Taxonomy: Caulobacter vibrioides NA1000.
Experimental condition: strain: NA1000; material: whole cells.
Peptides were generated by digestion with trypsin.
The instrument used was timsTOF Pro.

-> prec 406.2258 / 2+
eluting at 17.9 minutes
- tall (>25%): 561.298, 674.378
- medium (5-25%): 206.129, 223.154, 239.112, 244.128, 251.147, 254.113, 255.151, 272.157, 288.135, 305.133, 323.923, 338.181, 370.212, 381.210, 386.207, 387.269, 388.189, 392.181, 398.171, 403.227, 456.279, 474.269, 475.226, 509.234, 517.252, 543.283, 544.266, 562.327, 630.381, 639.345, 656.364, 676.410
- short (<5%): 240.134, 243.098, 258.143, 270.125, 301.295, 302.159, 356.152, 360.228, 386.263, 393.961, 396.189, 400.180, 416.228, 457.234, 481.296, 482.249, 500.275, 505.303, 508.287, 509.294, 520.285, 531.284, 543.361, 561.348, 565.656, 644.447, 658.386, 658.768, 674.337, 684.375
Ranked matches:
* HISAVER, probability 98%
Elemental formula: C34H58N12O11 | Precursor error: +2.8 ppm | Share of listed intensity explained: 55% | Bond coverage: 5 of 6 | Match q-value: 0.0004 | Measured neutral mass: 810.437 Da | Stretches of unproven order: E6-R7
What each peak is: {"y5": 561.298, "y6": 674.378, "y4": 474.269, "b2": 251.147, "b3": 338.181, "a2": 223.154, "y6-H2O": 656.364, "y5-NH3": 544.266, "y5-H2O": 543.283, "y3-NH3": 386.207, "y3": 403.227, "internal SAV": 258.143, "b5": 508.287, "internal SAV-H2O": 240.134, "y4-NH3": 457.234}